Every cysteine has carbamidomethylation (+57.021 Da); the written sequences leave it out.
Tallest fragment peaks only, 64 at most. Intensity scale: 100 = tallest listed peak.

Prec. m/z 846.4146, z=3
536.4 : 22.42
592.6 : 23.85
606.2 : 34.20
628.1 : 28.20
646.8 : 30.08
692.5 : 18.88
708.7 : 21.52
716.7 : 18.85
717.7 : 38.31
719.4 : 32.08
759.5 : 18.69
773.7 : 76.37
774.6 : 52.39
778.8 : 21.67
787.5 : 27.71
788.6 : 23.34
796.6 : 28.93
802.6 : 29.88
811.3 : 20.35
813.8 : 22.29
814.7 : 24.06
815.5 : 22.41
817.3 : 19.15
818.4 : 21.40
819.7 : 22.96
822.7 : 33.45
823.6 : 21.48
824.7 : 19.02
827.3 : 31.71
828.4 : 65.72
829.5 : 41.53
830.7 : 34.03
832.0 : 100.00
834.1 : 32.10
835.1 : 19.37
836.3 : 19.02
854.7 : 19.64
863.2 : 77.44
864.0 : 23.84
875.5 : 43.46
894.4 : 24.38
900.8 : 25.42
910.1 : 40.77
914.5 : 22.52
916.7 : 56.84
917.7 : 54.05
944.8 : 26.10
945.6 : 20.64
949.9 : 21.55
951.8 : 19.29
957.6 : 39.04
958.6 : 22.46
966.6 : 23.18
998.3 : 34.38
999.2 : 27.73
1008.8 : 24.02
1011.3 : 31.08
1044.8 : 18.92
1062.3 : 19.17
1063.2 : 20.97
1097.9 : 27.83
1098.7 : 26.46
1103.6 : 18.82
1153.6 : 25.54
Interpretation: EEFEALGVDLPIM(ox)ISGTITDASGR, probability 60%
Annotation:
* 606.2 = y6+ or b5+
* 719.4 = y7+ or b6+
* 787.5 = b14++
* 832.0 = y16++
* 875.5 = b8+
* 910.1 = y18++ or b17++
* 966.6 = y19++ or b18++
* 1103.6 = b10+
* 1153.6 = b22++

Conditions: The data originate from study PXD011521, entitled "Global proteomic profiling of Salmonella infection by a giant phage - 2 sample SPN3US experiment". Peptides were produced with trypsin as the protease. The measurements were made on LTQ Orbitrap Velos. Fragment tolerance: 0.5 m/z.